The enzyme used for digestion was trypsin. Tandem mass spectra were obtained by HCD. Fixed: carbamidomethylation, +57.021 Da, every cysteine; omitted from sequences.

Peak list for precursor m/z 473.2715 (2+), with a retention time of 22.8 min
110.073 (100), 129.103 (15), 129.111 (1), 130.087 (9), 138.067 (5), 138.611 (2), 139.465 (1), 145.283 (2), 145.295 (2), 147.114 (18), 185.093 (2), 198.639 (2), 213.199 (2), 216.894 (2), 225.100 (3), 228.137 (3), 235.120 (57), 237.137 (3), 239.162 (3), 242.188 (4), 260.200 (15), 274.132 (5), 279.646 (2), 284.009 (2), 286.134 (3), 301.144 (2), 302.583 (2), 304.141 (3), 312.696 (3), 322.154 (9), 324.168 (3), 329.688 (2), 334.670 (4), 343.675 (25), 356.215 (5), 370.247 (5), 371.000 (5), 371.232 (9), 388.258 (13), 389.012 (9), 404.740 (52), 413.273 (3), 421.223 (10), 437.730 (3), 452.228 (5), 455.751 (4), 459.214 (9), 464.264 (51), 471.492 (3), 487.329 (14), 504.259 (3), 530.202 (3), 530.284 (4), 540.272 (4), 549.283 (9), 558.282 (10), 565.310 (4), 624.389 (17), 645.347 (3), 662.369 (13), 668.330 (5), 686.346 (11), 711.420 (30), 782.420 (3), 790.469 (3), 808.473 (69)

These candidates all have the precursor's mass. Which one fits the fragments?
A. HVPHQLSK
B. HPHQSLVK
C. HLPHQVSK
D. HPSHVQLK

Option D. b and y ions matched in the spectrum: 4 for A, 6 for B, 3 for C and 17 for D.

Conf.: near certain
Annotation:
  147.11 y1
  260.20 y2
  388.26 y3
  487.33 y4
  624.39 y5
  312.70 y5^2
  711.42 y6
  356.22 y6^2
  808.47 y7
  404.74 y7^2
  235.12 b2
  322.15 b3
  459.21 b4
  558.28 b5
  279.65 b5^2
  686.35 b6
  343.68 b6^2
  129.10 y1-H2O
  130.09 y1-NH3
  242.19 y2-H2O
  370.25 y3-H2O
  371.23 y3-NH3
  790.47 y7-H2O
  304.14 b3-H2O
  540.27 b5-H2O
  668.33 b6-H2O
  334.67 b6-H2O^2
  530.28 a5
  464.26 parent-H2O^2
  185.09 internal-PS
  225.10 internal-SH
  228.14 internal-VQ
  237.14 internal-HV
  324.17 internal-SHV
  421.22 internal-PSHV
  452.23 internal-SHVQ
  549.28 internal-PSHVQ
  662.37 internal-PSHVQL
  110.07 immonium H